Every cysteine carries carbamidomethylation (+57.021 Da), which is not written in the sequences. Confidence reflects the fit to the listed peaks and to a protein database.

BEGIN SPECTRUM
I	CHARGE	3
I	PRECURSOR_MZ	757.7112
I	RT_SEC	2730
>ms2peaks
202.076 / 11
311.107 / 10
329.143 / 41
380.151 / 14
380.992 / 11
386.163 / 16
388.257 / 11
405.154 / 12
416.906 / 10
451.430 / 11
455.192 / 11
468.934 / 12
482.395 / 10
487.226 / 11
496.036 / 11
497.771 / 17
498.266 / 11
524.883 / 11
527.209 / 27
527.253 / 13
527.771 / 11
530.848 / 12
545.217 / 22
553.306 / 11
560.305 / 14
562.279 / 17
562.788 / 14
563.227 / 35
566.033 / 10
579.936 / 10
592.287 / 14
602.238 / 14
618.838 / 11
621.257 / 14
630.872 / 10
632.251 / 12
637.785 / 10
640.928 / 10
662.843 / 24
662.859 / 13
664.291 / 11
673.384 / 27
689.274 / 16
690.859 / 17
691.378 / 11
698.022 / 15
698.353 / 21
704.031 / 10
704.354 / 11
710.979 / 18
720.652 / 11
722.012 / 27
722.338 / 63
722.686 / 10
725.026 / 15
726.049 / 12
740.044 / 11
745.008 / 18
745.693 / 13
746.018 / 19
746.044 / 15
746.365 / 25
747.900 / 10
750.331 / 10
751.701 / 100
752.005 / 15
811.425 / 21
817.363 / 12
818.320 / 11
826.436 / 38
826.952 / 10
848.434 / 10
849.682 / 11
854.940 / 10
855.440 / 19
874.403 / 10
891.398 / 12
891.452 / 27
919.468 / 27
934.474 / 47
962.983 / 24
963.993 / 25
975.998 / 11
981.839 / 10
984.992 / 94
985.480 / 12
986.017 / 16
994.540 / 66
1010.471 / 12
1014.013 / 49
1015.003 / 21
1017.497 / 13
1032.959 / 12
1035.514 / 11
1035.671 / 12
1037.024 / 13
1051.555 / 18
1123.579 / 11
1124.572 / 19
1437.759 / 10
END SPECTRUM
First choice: no peptide assigned
Observed mass: 2270.112 Da

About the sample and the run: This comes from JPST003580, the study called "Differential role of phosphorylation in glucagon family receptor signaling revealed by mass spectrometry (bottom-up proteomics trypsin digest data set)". Organism of origin: Homo sapiens. Sample details: strain: FreeStyle 293-F; material: cells; treatment: biotinylated GCGR agonist; dose: 1 µM; time: 10 min. Protein cleavage by trypsin.